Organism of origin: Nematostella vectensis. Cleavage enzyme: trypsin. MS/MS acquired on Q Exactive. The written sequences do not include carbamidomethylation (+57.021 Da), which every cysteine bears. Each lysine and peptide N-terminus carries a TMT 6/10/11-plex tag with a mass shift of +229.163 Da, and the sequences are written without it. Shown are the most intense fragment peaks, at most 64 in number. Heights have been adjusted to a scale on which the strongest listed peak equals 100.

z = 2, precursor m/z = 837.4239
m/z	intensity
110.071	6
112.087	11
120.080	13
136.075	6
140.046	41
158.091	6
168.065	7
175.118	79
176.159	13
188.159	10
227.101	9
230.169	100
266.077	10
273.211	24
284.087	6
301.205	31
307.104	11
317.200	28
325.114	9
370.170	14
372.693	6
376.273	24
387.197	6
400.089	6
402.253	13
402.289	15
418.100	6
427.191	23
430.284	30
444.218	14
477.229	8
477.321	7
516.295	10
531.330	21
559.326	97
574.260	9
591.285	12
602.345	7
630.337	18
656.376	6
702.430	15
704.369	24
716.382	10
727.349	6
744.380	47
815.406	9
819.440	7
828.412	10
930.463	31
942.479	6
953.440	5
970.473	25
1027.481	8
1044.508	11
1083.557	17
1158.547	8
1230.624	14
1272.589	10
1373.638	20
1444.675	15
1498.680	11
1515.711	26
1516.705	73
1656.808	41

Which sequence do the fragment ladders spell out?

Neutral mass 1672.833 Da (precursor m/z 837.4239, 2+).

Beginning at water plus a proton (19.018), read the y ions from the C-terminus:
y1 175.118: +156.100 = R
y3 387.197: +212.079 = a gap consistent with D + P
y4 444.218: +57.021 = G
y5 591.285: +147.067 = F
y6 704.369: +113.084 = L/I
y8 930.463: +226.094 = a gap consistent with E + P
y9 1044.508: +114.045 = N
y10 1158.547: +114.039 = N
y11 1272.589: +114.042 = N
y12 1373.638: +101.049 = T
Last y ion to whole peptide (MH+): 300.20 = A with the terminal +229.16

b series (read from the N-terminus; start 1.007, a proton):
b1 301.205: +300.198 = A with the terminal +229.16
b2 402.253: +101.048 = T
b3 516.295: +114.042 = N
b4 630.337: +114.042 = N
b5 744.380: +114.043 = N
b7 970.473: +226.093 = a gap consistent with E + P
b8 1083.557: +113.084 = L/I
b9 1230.624: +147.067 = F

The steps fix ATNNN[226.093]LFG[212.079]R, where a mass stands for residues that they leave open. Leu and Ile weigh the same, so both are written L.

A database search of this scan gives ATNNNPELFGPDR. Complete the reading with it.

PE accounts for the 226.093 gap (calc. 226.095).
PD accounts for the 212.079 gap (calc. 212.080).
The peptide's calculated mass is 1672.837 Da.

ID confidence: confident, 99%
Peak labels: [(112.087, "immonium R-NH3"), (120.080, "immonium F"), (158.091, "y1-NH3"), (175.118, "y1"), (227.101, "PE internal"), (230.169, "intact tag"), (273.211, "a1"), (301.205, "b1"), (370.170, "y3-NH3"), (387.197, "y3"), (402.253, "b2"), (427.191, "y4-NH3"), (444.218, "y4"), (516.295, "b3"), (574.260, "y5-NH3"), (591.285, "y5"), (602.345, "a4"), (630.337, "b4"), (704.369, "y6"), (716.382, "a5"), (727.349, "b5-NH3"), (744.380, "b5"), (815.406, "y7-H2O"), (828.412, "precursor-H2O++"), (930.463, "y8"), (942.479, "a7"), (953.440, "b7-NH3"), (970.473, "b7"), (1027.481, "y9-NH3"), (1044.508, "y9"), (1083.557, "b8"), (1158.547, "y10"), (1230.624, "b9"), (1272.589, "y11"), (1373.638, "y12")]